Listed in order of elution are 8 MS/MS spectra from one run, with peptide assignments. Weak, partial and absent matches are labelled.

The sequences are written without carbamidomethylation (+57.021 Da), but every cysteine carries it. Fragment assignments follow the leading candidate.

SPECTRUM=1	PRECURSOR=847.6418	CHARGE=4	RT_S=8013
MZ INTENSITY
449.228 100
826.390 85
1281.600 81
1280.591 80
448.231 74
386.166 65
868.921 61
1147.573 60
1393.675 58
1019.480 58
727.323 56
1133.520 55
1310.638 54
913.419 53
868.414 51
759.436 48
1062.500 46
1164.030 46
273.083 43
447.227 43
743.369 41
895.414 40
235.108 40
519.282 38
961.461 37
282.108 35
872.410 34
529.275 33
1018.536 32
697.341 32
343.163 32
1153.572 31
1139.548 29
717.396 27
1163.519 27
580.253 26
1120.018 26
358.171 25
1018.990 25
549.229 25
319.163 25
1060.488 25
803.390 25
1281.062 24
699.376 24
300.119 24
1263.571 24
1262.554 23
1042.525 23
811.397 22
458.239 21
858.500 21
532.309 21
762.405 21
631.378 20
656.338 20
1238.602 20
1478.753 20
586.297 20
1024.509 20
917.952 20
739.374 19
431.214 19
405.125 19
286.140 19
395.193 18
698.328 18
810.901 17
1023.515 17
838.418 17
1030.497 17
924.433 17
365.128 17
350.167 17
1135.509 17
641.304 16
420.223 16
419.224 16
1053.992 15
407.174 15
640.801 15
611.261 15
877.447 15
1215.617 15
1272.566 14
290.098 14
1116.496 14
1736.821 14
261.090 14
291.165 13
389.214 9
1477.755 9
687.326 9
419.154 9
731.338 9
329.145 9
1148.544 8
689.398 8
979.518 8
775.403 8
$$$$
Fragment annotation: 286.140: internal LDG, 290.098: internal SDS, 319.163: y3+, 329.145: internal VDN, 343.163: internal DNI, 365.128: internal GFC, 405.125: internal SDSD, 407.174: internal CFV, 420.223: b4+, 519.282: y5+, 580.253: b5+, 640.801: y11++, 641.304: y17+++, 656.338: y6+, 697.341: y12++, 727.323: b6+, 743.369: y7+, 810.901: y14++, 811.397: y14++ isotope, 826.390: b7+, 868.414: y15++, 868.921: y15++ isotope, 872.410: y8+, 895.414: b8-H2O+, 913.419: b8+, 917.952: y16++, 961.461: y17++, 1018.990: y18++, 1019.480: y9+, 1053.992: y19-NH3++, 1060.488: b9+, 1062.500: y19++, 1116.496: y10-NH3+, 1120.018: y20++, 1133.520: y10+, 1163.519: y21++, 1164.030: y21++ isotope, 1262.554: b11+, 1263.571: y11-NH3+, 1280.591: y11+, 1281.600: y11+ isotope, 1393.675: y12+
Putative peptide: SKGFCFVSFSDSDSVDNILFNFESHSLDGK selected as M+2 (0.99)
Chemical formula: C150H217N37O51S
Theoretical neutral mass: 3384.5245 Da
Cleavages seen: 22 of 29
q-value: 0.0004
Source protein: RRM domain-containing protein (NEMVEDRAFT_v1g101837, A7S2H6)
Position in protein: 49-78
Species: Nematostella vectensis
Order not fixed by the main ion series: S1-F4, N17-I18, S26-L27, D28-K30

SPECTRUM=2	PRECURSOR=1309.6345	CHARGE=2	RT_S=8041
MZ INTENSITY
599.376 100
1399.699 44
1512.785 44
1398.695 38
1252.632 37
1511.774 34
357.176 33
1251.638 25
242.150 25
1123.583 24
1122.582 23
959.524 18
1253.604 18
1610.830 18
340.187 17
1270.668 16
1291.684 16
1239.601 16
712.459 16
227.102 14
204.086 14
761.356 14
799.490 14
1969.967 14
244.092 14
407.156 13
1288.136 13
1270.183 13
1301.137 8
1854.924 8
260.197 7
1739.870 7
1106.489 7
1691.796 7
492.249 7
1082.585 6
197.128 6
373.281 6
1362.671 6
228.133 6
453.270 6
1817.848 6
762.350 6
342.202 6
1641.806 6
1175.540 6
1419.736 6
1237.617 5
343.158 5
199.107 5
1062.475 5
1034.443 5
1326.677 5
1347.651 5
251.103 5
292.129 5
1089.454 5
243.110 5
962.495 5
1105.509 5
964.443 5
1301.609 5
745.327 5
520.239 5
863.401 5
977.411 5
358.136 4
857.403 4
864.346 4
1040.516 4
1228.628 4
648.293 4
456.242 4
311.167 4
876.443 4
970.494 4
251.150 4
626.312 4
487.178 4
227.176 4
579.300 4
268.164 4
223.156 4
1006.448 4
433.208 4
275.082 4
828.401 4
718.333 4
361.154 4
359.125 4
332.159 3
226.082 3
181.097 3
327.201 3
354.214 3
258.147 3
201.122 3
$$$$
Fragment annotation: 242.150: b2+, 260.197: y2+, 340.187: internal LPE, 342.202: internal EVL, 357.176: b3+, 358.136: internal QND, 361.154: internal CSL, 373.281: y3+, 407.156: internal QDY, 453.270: internal LPEI, 487.178: internal QNDE, 520.239: b4+, 599.376: y5+, 626.312: y10++, 648.293: b5+, 712.459: y6+, 762.350: b6+, 799.490: y7+, 959.524: y8+, 1040.516: y17-NH3++, 1122.582: y9+, 1123.583: y9+ isotope, 1251.638: y10+, 1252.632: y10+ isotope, 1398.695: y11+, 1399.699: y11+ isotope, 1511.774: y12+, 1512.785: y12+ isotope, 1610.830: y13+, 1739.870: y14+, 1854.924: y15+
Putative peptide: IQDYQNDEVLFEYCSLPEILK selected as M+2 (0.98)
Chemical formula: C118H178N26O39S
Theoretical neutral mass: 2615.2465 Da
Cleavages seen: 17 of 20
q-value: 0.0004
Source protein: phytanoyl-CoA dioxygenase (NEMVEDRAFT_v1g236889, A7S3H7)
Position in protein: 119-139
Species: Nematostella vectensis
Order not fixed by the main ion series: I1-Q2, P17-E18, L20-K21

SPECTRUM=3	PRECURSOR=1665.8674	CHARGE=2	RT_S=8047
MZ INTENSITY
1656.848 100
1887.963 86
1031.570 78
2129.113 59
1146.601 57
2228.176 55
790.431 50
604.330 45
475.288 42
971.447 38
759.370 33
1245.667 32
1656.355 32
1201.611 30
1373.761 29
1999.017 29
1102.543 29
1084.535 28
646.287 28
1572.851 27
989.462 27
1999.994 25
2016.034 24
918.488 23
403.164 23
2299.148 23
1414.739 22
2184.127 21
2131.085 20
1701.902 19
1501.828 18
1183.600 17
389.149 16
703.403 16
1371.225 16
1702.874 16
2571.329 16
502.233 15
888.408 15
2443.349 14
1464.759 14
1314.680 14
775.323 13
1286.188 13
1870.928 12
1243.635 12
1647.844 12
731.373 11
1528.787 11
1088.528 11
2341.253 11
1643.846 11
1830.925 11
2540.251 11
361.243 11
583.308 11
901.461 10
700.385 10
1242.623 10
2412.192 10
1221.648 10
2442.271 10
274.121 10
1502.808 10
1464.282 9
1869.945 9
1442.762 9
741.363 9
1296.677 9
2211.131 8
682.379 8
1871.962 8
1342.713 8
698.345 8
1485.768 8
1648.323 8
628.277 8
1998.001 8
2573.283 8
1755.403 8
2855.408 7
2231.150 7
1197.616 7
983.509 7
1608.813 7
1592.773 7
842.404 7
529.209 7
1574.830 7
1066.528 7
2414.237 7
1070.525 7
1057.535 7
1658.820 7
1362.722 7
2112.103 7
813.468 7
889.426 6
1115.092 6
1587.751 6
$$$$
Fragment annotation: 274.121: b2+, 361.243: y3+, 389.149: internal CEV, 403.164: b3+, 475.288: y4+, 502.233: b4+, 604.330: y5+, 628.277: b6-H2O+, 646.287: b6+, 703.403: y6+, 731.373: a7+, 741.363: b7-H2O+, 759.370: b7+, 790.431: y7+, 888.408: b8+, 901.461: y8-NH3+, 918.488: y8+, 971.447: b9-H2O+, 989.462: b9+, 1031.570: y9+, 1084.535: b10-H2O+, 1102.543: b10+, 1146.601: y10+, 1183.600: b11-H2O+, 1197.616: b22-H2O++, 1201.611: b11+, 1221.648: y22++, 1245.667: y11+, 1286.188: y23++, 1296.677: b12-H2O+, 1314.680: b12+, 1342.713: y24++, 1362.722: y25-NH3++, 1371.225: y25++, 1373.761: y12+, 1414.739: y26++, 1442.762: b13+, 1464.282: y27++, 1501.828: y13+, 1528.787: y28++, 1572.851: y14+, 1608.813: y29++, 1656.355: p-H2O++, 1656.848: p-NH3++, 1701.902: y15+, 1830.925: y16+, 1869.945: y17-H2O+, 1870.928: y17-NH3+, 1887.963: y17+, 1998.001: y18-H2O+, 1999.017: y18-NH3+, 2016.034: y18+, 2112.103: y19-NH3+, 2129.113: y19+, 2184.127: b20+, 2211.131: y20-NH3+, 2228.176: y20+, 2299.148: b21+, 2341.253: y21+, 2442.271: y22+, 2540.251: b23+, 2571.329: y23+, 2855.408: b26+
Putative peptide: ICEVSGIETIVLQGEEAQKVDLQSVENTLK selected as M+1 (0.99)
Chemical formula: C142H241N37O52S
Theoretical neutral mass: 3328.7072 Da
Cleavages seen: 27 of 29
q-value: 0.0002
Source protein: Alanine--glyoxylate aminotransferase (NEMVEDRAFT_v1g170730, A7SHM7)
Position in protein: 146-175
Species: Nematostella vectensis
Order not fixed by the main ion series: T28-K30

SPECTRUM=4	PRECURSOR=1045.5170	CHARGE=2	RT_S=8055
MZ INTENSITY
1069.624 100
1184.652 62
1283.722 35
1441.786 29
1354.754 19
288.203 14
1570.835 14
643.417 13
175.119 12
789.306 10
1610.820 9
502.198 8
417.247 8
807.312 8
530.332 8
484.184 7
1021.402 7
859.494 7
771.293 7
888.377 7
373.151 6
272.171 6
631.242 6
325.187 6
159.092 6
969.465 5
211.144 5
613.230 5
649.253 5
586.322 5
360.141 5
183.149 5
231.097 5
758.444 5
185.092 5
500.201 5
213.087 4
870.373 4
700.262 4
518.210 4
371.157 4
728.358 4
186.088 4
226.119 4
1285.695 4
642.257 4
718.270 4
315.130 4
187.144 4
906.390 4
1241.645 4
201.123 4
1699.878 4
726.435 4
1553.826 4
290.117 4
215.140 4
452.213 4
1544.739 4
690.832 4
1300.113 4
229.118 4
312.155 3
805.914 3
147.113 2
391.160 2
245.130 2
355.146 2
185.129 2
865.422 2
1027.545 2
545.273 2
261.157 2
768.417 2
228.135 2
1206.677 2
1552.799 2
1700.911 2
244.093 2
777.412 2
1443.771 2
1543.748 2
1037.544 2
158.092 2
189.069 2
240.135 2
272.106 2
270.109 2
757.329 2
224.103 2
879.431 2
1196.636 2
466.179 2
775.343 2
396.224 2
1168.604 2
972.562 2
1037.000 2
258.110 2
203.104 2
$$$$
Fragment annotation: 158.092: y1-NH3+, 175.119: y1+, 183.149: internal PL-CO, 185.092: internal DP-CO, 187.144: internal LT-CO, 189.069: b2+, 201.123: internal DI-CO, 203.104: internal TT, 211.144: internal PL, 213.087: internal DP, 215.140: internal LT, 229.118: internal DI, 231.097: internal TE, 272.106: b3-H2O+, 288.203: y2+, 290.117: b3+, 312.155: internal VDP, 360.141: internal TEE, 373.151: b4-H2O+, 391.160: b4+, 417.247: y3+, 502.198: b5-H2O+, 530.332: y4+, 631.242: b6-H2O+, 643.417: y5+, 649.253: b6+, 718.270: b7-H2O+, 758.444: y6+, 777.412: y14-NH3++, 789.306: b8-H2O+, 807.312: b8+, 859.494: y7+, 888.377: b9-H2O+, 906.390: b9+, 972.562: y8+, 1021.402: b10+, 1037.000: p-NH3++, 1069.624: y9+, 1184.652: y10+, 1283.722: y11+, 1354.754: y12+, 1441.786: y13+, 1552.799: y14-H2O+, 1553.826: y14-NH3+, 1570.835: y14+, 1699.878: y15+
Putative peptide: MGTTEESAVDPLTDILELR (0.99)
Chemical formula: C88H148N22O34S
Theoretical neutral mass: 2089.0249 Da
Cleavages seen: 17 of 18
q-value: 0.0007
Order not fixed by the main ion series: M1-G2

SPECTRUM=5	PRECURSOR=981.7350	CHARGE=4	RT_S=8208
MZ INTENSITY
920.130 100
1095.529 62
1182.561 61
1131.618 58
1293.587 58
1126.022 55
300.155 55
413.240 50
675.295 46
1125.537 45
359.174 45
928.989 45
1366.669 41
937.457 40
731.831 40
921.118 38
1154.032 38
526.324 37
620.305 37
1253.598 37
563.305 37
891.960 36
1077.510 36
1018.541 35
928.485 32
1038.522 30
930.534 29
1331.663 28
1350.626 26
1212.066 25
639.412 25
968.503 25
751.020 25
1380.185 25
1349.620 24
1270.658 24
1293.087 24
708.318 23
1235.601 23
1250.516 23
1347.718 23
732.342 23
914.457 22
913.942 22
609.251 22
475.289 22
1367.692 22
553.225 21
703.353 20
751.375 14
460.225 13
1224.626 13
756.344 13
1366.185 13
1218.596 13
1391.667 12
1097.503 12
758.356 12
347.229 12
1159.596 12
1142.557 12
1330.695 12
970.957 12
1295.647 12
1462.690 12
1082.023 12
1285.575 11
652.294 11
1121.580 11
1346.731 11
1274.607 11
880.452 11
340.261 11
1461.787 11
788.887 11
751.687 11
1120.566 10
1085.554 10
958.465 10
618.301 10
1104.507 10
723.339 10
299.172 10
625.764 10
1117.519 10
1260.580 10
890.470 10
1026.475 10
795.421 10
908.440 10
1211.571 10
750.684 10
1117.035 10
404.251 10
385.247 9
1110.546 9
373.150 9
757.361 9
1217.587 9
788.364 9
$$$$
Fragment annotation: 300.155: b3+, 385.247: a4+, 413.240: b4+, 526.324: b5+, 620.305: y5+, 639.412: b6+, 750.684: y19+++, 751.020: y19+++ isotope, 757.361: y6+, 913.942: y15++, 970.957: y16++, 1125.537: y19++, 1142.557: y9+, 1154.032: y20++, 1211.571: y21++, 1212.066: y21++ isotope, 1293.087: y22++, 1293.587: y22++ isotope, 1349.620: y23++
Putative peptide: ADLLILLSDVNGIYDGPPDNPQSQIMHTFHPDNFK selected as M+2 (0.70) / ADLLILLSDVN[Deamidated]GIYDGPPDNPQSQIMHTFHPDNFK selected as M+1 (0.20)
Source protein: Uncharacterized protein (NEMVEDRAFT_v1g112267, A7SBH3)
Position in protein: 217-251
Species: Nematostella vectensis

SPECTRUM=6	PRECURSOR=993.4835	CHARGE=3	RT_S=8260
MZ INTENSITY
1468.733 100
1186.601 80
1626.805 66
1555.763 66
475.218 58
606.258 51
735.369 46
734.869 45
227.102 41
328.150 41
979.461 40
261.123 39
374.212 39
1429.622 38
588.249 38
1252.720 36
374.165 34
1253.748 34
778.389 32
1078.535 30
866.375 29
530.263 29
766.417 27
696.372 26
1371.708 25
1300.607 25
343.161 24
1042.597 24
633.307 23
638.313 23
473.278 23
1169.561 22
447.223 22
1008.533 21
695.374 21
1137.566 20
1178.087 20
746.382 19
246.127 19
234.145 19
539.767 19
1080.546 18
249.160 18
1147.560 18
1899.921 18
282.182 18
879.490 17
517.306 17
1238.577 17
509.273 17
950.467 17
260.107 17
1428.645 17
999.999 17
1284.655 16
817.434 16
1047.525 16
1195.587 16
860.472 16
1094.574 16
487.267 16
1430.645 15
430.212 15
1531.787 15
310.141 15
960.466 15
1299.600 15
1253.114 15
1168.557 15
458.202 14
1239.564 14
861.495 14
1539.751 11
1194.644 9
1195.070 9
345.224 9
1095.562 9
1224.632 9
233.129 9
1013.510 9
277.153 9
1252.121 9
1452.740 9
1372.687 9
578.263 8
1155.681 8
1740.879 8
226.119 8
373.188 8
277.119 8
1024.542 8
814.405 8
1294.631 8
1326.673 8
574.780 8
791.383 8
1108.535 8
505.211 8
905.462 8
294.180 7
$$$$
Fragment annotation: 227.102: internal PE, 233.129: internal PY-CO, 234.145: y2+, 249.160: internal YI-CO, 260.107: internal VC, 261.123: internal PY, 277.119: internal EF, 277.153: internal YI, 310.141: b3-H2O+, 328.150: b3+, 343.161: internal ASPS, 373.188: internal IVC, 447.223: a4+, 473.278: internal PYIV, 475.218: b4+, 505.211: internal PEFM, 509.273: y4+, 578.263: a5+, 588.249: b5-H2O+, 606.258: b5+, 633.307: internal PYIVC, 638.313: y5+, 734.869: y12++, 735.369: y12++ isotope, 766.417: y6+, 778.389: y13++, 861.495: y7-H2O+, 866.375: b7+, 879.490: y7+, 950.467: y16++, 979.461: b8+, 999.999: y17++, 1008.533: y8+, 1047.525: y18-H2O++, 1078.535: b9+, 1137.566: y9+, 1178.087: y20-NH3++, 1186.601: y20++, 1238.577: b10+, 1252.121: y21++, 1284.655: y10+, 1299.600: b22-H2O++, 1468.733: y12+, 1555.763: y13+, 1626.805: y14+, 1899.921: y16+
Putative peptide: TPEFMPYIVCIASPSFEELKEFQSK selected as M+1 (0.99)
Chemical formula: C137H205N29O41S2
Theoretical neutral mass: 2976.4289 Da
Cleavages seen: 18 of 24
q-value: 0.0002
Order not fixed by the main ion series: T1-E3, P6-Y7, P14-S15, F22-Q23, S24-K25

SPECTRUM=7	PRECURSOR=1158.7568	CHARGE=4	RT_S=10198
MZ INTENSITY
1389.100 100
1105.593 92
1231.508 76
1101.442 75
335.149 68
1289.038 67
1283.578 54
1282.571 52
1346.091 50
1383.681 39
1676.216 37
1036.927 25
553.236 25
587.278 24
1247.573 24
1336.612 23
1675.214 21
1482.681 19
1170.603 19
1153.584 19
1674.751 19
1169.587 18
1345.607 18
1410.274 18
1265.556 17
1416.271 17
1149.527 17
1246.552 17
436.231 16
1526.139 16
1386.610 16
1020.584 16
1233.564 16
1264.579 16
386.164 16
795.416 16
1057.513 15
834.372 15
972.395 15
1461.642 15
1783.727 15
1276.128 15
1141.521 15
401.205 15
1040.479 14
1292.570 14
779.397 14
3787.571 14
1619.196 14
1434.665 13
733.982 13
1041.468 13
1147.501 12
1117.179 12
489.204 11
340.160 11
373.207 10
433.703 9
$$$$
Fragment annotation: 335.149: y2+, 386.164: b4+, 489.204: internal MEDL, 834.372: b16++, 972.395: y15++, 1036.927: y16++, 1101.442: y17++, 1149.527: b21-H2O++, 1231.508: y19++, 1264.579: b12-H2O+, 1265.556: b12-NH3+, 1282.571: b12+, 1283.578: b12+ isotope, 1289.038: y20++, 1389.100: y22++
Putative peptide: DNGVAELVMHSEPSNSWSLDFLEEFCLAMEDLENDRDCR selected as M+2 (0.85)
Chemical formula: C194H293N53O71S4
Theoretical neutral mass: 4628.9829 Da
Cleavages seen: 10 of 38
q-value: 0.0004
Source protein: Uncharacterized protein (NEMVEDRAFT_v1g114899, A7SE54)
Position in protein: 13-51
Species: Nematostella vectensis
Order not fixed by the main ion series: D1-V4, A5-E12, P13-S16, S18-L19, F21-L22, F25-D37, C38-R39

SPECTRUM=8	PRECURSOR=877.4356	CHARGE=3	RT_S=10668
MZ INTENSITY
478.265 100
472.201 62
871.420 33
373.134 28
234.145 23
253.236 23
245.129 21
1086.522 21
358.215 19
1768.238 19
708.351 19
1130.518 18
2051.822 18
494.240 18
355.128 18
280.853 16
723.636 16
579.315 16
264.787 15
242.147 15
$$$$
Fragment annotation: 234.145: y2+, 245.129: internal PF, 355.128: b4-H2O+, 358.215: internal PFL, 373.134: b4+, 472.201: b5+, 478.265: y4+, 579.315: y5+, 708.351: y6+, 871.420: y7+, 1086.522: b10+, 1130.518: y9+
Putative peptide: N[Deamidated]AADVPFLWAISTLQMYETPFSK (0.85)
Chemical formula: C123H180N26O36S
Theoretical neutral mass: 2629.2774 Da
Cleavages seen: 9 of 22
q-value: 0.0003
Source protein: Uncharacterized protein (NEMVEDRAFT_v1g243682, A7S917)
Position in protein: 115-137
Species: Nematostella vectensis
Order not fixed by the main ion series: N1-D4, P6-A10, I11-L14, Q15-M16, P20-F21, S22-K23

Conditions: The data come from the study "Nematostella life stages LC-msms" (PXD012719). The sample originates from Nematostella vectensis. The protein sample was treated with trypsin for digestion. Spectra from Q Exactive, fragmentation method HCD.